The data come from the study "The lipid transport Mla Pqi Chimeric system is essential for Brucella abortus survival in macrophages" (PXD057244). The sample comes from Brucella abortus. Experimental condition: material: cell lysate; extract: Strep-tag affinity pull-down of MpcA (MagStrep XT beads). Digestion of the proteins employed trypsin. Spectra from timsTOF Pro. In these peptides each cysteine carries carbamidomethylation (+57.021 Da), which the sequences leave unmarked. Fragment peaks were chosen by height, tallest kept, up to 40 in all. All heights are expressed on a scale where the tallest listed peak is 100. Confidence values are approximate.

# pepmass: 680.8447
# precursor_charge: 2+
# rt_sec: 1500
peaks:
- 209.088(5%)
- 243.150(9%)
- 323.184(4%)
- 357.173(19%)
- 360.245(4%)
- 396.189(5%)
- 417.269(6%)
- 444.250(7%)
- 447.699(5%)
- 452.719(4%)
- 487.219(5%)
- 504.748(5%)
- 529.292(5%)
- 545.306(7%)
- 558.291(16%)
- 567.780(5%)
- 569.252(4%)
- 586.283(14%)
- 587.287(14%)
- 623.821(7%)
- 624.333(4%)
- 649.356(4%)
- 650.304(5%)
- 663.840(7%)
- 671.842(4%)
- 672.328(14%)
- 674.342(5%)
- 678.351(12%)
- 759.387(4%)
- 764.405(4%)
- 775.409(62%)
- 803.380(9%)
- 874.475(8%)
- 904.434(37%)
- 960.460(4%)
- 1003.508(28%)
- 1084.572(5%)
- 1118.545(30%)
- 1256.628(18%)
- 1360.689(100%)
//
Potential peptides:
* NKDEVPINEFR	secure
Modifications: none
Mass error: -2.5 ppm
Backbone bonds with an ion: 6 of 10
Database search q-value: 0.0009
Source protein: Isoleucine--tRNA ligase (ileS, P0C123)
Position in protein: 121-131
Protein's organism: Brucella abortus
Measured neutral mass: 1359.675 Da
Residues whose order the peaks leave open: I7-R11
Marked peaks:
mz,ion
487.219,b4
558.291,a5
569.252,b5-17
586.283,b5
623.821,y10(2+)
671.842,precursor-18(2+)
672.328,precursor-17(2+)
678.351,y5
775.409,y6
874.475,y7
1003.508,y8
1118.545,y9
1360.689,precursor